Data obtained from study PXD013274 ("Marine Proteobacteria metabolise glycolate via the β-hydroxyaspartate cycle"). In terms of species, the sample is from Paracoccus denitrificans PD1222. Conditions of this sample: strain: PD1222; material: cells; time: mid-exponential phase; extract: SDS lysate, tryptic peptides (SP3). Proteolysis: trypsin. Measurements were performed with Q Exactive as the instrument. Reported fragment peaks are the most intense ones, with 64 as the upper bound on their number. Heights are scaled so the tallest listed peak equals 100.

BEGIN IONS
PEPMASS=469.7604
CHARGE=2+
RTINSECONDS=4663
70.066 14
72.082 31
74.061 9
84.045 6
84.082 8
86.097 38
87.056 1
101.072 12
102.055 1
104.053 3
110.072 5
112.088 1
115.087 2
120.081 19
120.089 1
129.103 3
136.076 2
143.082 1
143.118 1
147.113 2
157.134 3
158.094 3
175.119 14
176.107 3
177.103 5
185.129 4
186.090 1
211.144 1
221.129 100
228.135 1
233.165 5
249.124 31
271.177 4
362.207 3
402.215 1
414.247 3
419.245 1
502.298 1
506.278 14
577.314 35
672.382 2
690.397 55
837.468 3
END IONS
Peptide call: TFLASMLR [high, 99%]
Chemical formula: C42H71N11O11S; Monoisotopic mass: 937.5055 Da; Cleavages seen: 6 of 7; Protein: ATPase (Pden_4498, A1BAL8); Taxon: Paracoccus denitrificans
Interpreted peaks:
y1 +R 175.119
y3 +ML 419.245
y4 +S 506.278
y5 +A 577.314
y6 +L 690.397
y7 +F 837.468
b2 +TF 249.124
b3 +L 362.207
y1-NH3 158.094
y2-NH3 271.177
y3-NH3 402.215
y6-H2O 672.382
a1 74.061
a2 221.129
int. LA-CO 157.134
int. LA 185.129
immonium L/I 86.097
immonium M 104.053
immonium R-NH3 112.088
immonium F 120.081